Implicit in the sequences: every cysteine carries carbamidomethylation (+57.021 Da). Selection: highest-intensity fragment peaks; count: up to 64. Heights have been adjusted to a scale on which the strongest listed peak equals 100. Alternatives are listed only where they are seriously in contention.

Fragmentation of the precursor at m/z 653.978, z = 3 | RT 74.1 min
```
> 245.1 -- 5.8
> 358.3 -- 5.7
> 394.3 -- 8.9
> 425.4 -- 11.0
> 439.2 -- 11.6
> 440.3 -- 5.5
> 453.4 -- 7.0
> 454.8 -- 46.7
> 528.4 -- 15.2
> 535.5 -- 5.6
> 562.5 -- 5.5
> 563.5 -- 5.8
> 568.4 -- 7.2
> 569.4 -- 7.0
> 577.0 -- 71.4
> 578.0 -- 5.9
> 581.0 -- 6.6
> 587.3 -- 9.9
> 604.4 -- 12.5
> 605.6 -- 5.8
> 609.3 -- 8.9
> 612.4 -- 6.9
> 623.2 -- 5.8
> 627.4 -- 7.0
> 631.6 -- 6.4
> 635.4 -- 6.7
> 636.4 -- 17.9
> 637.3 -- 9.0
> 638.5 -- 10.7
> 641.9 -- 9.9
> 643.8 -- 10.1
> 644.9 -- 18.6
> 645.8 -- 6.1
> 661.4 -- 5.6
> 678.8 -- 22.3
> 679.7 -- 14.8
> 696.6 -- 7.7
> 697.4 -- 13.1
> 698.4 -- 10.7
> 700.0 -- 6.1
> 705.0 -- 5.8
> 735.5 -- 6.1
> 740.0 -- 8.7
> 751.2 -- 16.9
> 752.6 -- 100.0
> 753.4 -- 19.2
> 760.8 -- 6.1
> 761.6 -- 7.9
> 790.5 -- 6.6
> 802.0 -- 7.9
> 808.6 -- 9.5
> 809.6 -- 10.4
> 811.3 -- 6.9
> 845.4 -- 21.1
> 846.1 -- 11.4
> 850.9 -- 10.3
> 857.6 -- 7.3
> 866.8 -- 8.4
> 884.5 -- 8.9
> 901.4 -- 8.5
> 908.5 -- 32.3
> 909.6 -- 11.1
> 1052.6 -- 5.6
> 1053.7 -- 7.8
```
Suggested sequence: GNVSVFGFPFPDESFEGK
ID confidence: 99%
Modified residues: none; Molecular formula: C92H126N20O28; Monoisotopic mass: 1958.9050 Da; Intensity explained: 52%; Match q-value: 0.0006; Protein: Peptidyl-prolyl cis-trans isomerase (Tb07.28B13.640, Q57WF8); Taxon: Trypanosoma brucei; Observed mass: 1958.912 Da
Fragment annotation: 358.3 b(4), 439.2 b(5)-H2O, 453.4 b(9)++, 454.8 y(8)++, 528.4 y(9)++, 577.0 y(10)++, 587.3 b(6)-NH3, 604.4 b(6), 605.6 b(6) isotope, 661.4 b(7), 678.8 y(12)++, 697.4 b(13)++, 752.6 y(13)++, 802.0 y(14)++, 808.6 b(8), 811.3 y(7), 845.4 y(15)++, 908.5 y(8), 909.6 y(8) isotope, 1052.6 b(10)

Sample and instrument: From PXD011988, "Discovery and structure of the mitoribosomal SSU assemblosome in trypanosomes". Biological source: Trypanosoma brucei brucei TREU927. Affinity-purified small subunit assembly intermediate of the Trypanosoma brucei mitochondrial ribosome was analysed by LC-MS/MS to inventory mitoribosomal proteins and maturation factors. The inventory supported a cryo-EM structure. No comparison groups are designed. Recorded for this sample: strain: TREU927; material: affinity-purified mitoribosomal small subunit assembly intermediate. The digesting enzyme was trypsin. Instrument for these spectra: LTQ Orbitrap Elite. Fragments were measured at unit resolution, so match them within 0.5 m/z.